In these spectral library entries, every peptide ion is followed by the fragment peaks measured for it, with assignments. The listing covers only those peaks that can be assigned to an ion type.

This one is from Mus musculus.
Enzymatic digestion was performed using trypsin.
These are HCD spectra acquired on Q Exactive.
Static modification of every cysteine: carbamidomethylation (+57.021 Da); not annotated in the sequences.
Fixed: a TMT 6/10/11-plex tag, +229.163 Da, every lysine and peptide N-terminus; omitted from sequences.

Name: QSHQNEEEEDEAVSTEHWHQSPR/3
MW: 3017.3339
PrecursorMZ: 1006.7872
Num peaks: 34
110.07 599 immonium H
175.12 323 y1
230.17 375 tag ion
255.15 173 y2-NH3
272.17 348 y2
324.15 243 int. HW
330.23 164 a1
355.69 272 b4²⁺
358.23 483 b1
359.20 331 y3
412.71 409 b5²⁺
445.26 456 b2
477.24 567 b6²⁺
487.26 411 y4
533.24 170 b7-NH3²⁺
541.76 460 b7²⁺
554.33 274 a3
582.32 740 b3
597.77 150 b8-NH3²⁺
606.28 535 b8²⁺
624.32 999 y5
670.80 247 b9²⁺
710.38 429 b4
719.31 138 b10-H2O²⁺
719.81 240 b10-NH3²⁺
728.31 772 b10²⁺
784.33 188 b11-NH3²⁺
792.83 430 b11²⁺
810.40 751 y6
824.42 219 b5
828.35 313 b12²⁺
947.46 482 y7
953.47 249 b6
1264.58 388 y10
Reliability: 99%

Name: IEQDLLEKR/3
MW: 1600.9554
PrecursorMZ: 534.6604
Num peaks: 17
158.09 60 y1-NH3
175.12 403 y1
230.17 999 tag ion
266.69 574 y2²⁺
315.26 118 a1
343.25 191 b1
444.30 662 y5²⁺
472.30 194 b2
487.31 71 int. EK
515.35 52 y2-NH3
532.38 56 y2
600.36 109 b3
630.36 54 y8²⁺
644.39 96 y3-NH3
715.38 591 b4
828.47 133 b5
941.55 53 b6
Reliability: 99%

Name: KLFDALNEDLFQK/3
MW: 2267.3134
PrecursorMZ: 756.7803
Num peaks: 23
120.08 135 immonium F
230.17 511 tag ion
294.22 68 b1²⁺
350.76 63 b2²⁺
359.12 51 int. NED
376.28 432 y1
424.29 77 b3²⁺
481.81 999 b4²⁺
487.31 104 y2-NH3
504.34 208 y2
517.33 247 b5²⁺
573.87 58 b6²⁺
574.37 82 b6²⁺+i
587.43 69 b1
630.89 122 b7²⁺
651.40 218 y3
695.41 60 b8²⁺
744.41 66 b9-NH3²⁺
752.93 210 b9²⁺
764.49 98 y4
879.52 70 y5
962.61 137 b4
1033.65 43 b5
Reliability: 99%

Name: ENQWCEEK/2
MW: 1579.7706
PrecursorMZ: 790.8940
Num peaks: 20
230.17 999 tag ion
331.22 151 a1
359.21 235 b1
376.28 345 y1
445.26 99 a2
473.26 193 b2
505.32 136 y2
573.32 127 a3
601.31 184 b3
634.36 87 y3
759.40 62 a4
782.38 51 p-NH3²⁺
782.88 74 p-NH3²⁺+i
787.39 86 b4
794.39 142 y4
919.43 49 a5
947.42 30 b5
980.47 84 y5
1076.47 57 b6
1222.57 28 y7
Reliability: 99%